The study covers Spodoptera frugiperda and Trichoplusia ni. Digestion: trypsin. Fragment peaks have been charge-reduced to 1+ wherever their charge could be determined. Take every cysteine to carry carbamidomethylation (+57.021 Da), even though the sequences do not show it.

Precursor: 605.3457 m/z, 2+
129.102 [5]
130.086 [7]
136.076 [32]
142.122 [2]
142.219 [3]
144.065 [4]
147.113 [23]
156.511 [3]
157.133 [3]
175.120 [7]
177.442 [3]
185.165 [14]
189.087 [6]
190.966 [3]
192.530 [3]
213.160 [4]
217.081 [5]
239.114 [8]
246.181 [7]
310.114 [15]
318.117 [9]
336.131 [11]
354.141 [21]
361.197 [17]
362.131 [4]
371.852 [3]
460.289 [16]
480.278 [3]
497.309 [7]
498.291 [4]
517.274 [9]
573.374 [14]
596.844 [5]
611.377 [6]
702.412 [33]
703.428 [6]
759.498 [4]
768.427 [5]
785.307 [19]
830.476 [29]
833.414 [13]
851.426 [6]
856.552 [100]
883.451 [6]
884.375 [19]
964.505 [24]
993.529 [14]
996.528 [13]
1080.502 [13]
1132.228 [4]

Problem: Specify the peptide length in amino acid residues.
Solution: 11 residues.

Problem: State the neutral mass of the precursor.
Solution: 1208.677 Da. Working: subtract the proton mass 1.00728 from the m/z, then multiply by 2.

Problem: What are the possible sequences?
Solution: DTHPTLSVLVK
Chance of being right: 99%

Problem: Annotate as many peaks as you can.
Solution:
- y8, 856.552
- b9, 964.505
- y1, 147.113
- b3, 354.141
- int. VL-CO, 185.165
- b8-H2O, 833.414
- b3-H2O, 336.131
- int. TH, 239.114
- y9++, 497.309
- y2, 246.181
- y1-NH3, 130.086
- b8, 851.426
- int. PTLSVL, 611.377
- a2, 189.087
- y1-H2O, 129.102
- b2, 217.081
- y7, 759.498
- int. VL, 213.160
- int. PTLSV, 498.291

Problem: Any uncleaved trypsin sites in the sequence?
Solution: None present.

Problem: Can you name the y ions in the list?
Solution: y1, y2, y7, y8 and y9.

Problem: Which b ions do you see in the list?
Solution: b2, b3, b8 and b9.